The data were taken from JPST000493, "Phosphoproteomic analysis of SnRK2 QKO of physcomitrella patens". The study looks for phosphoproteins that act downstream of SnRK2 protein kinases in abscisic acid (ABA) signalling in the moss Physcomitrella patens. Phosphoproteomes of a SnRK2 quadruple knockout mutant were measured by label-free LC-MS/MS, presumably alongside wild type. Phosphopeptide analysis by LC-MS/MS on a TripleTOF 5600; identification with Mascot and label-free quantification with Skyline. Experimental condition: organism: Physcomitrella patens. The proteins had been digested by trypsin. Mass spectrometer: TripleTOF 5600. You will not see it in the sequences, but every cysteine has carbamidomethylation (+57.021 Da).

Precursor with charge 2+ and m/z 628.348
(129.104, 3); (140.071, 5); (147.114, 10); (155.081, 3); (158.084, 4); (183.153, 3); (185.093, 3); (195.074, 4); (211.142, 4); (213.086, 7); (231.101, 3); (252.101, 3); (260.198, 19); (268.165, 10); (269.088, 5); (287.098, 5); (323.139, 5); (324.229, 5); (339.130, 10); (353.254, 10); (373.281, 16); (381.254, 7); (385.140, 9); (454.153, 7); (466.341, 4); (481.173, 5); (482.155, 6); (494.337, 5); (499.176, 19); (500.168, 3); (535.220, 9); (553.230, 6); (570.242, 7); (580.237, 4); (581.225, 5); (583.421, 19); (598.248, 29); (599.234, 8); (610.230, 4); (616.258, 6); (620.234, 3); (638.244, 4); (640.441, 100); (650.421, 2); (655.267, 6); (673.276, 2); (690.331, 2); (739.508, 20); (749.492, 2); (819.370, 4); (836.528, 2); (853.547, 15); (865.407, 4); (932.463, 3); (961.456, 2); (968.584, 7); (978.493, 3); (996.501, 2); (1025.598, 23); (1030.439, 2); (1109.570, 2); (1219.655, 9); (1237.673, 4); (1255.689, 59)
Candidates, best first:
#1 ETGDNVGPLLLK (0.98)
Modifications: none | Elemental formula: C55H94N14O19 | Theoretical neutral mass: 1254.6820 Da | Share of listed intensity explained: 72% | Backbone bonds with an ion: 9 of 11 | Measured neutral mass: 1254.681 Da | Order taken from the database: E1-T2, P8-L9
Fragment ions:
mz,ion
129.104,y1-18
147.114,y1
155.081,GP internal
213.086,b2-18
231.101,b2
260.198,y2
268.165,GPL internal
287.098,GDN internal
324.229,PLL internal
373.281,y3
385.140,b4-18
499.176,b5-18
500.168,b5-17
583.421,y5
598.248,b6-18
599.234,b6-17
616.258,b6
640.441,y6
655.267,b7-18
673.276,b7
739.508,y7
836.528,y8-17
853.547,y8
865.407,b9-18
968.584,y9
978.493,b10-18
996.501,b10
1025.598,y10
1109.570,b11
1255.689,prec